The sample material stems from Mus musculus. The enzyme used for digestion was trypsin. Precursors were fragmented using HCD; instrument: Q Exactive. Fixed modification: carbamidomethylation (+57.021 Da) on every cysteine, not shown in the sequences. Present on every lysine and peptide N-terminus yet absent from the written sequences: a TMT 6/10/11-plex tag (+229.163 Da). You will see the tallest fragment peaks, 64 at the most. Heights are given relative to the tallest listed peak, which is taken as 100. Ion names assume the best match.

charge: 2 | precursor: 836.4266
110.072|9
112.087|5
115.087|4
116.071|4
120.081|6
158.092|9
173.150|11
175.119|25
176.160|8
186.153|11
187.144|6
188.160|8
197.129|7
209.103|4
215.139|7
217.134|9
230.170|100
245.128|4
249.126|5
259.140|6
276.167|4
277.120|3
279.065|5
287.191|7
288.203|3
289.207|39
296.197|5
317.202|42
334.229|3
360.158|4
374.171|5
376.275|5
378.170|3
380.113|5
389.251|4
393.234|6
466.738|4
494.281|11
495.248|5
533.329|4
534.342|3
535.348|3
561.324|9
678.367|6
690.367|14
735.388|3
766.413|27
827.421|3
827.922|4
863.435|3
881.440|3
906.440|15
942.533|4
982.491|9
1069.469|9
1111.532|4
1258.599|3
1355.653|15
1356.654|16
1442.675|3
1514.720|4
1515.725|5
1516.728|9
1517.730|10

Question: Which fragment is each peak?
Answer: y1 +R (175.119); y2 +T (276.167); y3 +L (389.251); y6 +M(+31.99)LT (766.413); y7 +D (881.440); y8 +T (982.491); y9 +E (1111.532); y10 +F (1258.599); y11 +P (1355.653); b1 +S (317.202); b3 +PF (561.324); b4 +E (690.367); b6 +TD (906.440); b7 +M(+31.99) (1069.469); y1-NH3 (158.092); y2-NH3 (259.140); y7-H2O (863.435); a1 (289.207); a3 (533.329); prec-H2O++ (827.421); internal-LT-CO (187.144); internal-LT-H2O (197.129); internal-LT (215.139); internal-PF-CO (217.134); internal-PF (245.128); internal-FE (277.120); internal-DM(+31.99) (279.065); internal-M(+31.99)LT-H2O (360.158); internal-PFE (374.171); internal-M(+31.99)LT (378.170); internal-TDM(+31.99) (380.113); immonium R-NH3 (112.087); immonium F (120.081); tag ion (230.170); prec-H2O++ 13C (827.922); y11 13C (1356.654)

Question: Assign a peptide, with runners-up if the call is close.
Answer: SPFETDM(+31.99)LTLTR, 0.90

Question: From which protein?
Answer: Fructose-1,6-bisphosphatase isozyme 2 (Fbp2, P70695), residues 5 to 16.